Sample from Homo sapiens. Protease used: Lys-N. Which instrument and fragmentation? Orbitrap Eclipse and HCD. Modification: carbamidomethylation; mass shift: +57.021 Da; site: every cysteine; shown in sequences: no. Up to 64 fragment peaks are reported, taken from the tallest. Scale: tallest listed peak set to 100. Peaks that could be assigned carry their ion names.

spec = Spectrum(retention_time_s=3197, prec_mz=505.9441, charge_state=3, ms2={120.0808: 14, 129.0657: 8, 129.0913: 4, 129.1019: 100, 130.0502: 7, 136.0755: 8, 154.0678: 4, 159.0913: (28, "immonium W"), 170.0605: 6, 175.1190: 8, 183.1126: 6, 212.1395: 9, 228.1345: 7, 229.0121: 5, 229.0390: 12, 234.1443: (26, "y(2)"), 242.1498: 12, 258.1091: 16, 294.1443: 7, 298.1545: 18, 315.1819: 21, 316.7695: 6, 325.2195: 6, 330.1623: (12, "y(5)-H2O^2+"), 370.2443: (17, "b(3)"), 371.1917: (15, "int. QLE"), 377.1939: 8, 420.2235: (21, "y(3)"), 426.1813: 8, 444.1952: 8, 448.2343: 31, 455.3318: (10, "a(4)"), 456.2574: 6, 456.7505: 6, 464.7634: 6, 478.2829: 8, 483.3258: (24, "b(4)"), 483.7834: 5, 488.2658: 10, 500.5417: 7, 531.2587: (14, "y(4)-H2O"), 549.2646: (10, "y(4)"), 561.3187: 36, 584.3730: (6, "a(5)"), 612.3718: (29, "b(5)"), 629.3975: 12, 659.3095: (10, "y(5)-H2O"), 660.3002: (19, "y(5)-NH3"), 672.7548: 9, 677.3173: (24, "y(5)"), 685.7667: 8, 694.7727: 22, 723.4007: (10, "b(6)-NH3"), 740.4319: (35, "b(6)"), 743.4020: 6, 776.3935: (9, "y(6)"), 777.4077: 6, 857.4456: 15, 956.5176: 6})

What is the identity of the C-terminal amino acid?
Serine, written S.

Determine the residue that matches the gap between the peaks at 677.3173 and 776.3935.
Peak-to-peak difference 99.0762; matches valine (V), residue mass 99.0684.

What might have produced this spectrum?
1) KIQLEQVQEWKS (0.99)

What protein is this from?
Dynactin subunit 1 (DCTN1, Q14203), residues 252 to 263.